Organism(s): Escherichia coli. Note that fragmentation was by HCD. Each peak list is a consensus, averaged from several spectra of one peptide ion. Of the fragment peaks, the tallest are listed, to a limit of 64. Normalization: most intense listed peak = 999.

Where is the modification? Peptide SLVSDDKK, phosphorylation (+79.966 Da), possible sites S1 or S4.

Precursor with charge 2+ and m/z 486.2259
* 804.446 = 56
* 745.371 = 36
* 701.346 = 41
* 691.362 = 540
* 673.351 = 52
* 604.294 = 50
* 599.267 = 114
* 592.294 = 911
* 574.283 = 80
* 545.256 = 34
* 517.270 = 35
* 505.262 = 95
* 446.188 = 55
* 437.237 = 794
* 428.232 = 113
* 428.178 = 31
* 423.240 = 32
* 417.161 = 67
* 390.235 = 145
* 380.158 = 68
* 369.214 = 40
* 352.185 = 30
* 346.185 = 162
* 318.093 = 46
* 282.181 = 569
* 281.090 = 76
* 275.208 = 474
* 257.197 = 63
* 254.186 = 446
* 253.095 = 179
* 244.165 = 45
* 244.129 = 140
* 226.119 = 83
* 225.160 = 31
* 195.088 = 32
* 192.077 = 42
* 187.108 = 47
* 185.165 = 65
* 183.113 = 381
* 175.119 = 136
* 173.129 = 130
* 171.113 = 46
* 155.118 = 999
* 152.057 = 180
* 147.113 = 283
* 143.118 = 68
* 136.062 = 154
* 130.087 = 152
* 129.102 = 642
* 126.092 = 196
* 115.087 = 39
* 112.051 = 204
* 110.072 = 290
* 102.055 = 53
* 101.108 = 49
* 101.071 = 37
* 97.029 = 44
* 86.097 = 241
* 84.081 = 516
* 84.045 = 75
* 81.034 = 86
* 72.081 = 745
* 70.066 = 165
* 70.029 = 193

The modification is placed on S1, which gives S[+79.9663]LVSDDKK. y6 2+ at 346.185, y5 at 592.294 and y6 at 691.362 will fit S1 but will not fit S4.

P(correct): 99%
Marked peaks: imm. V (72.081), imm. K-NH3 (84.081), imm. L/I (86.097), imm. K (101.108), y1-H2O (129.102), y1-NH3 (130.087), y1 (147.113), b2-H3PO4 (183.113), internal-VS (187.108), y4-H2O 2+ (244.129), a2 (253.095), y2-H2O (257.197), y2 (275.208), b2 (281.090), b3-H3PO4 (282.181), internal-SDD (318.093), y6 2+ (346.185), b4-H3PO4 (369.214), b3 (380.158), y3 (390.235), internal-VSDD (417.161), precursor-H3PO4 2+ (437.237), internal-SDDK (446.188), y4 (505.262), y5-H2O (574.283), y5 (592.294), b6-H3PO4 (599.267), y6-H2O (673.351), y6 (691.362), y7 (804.446)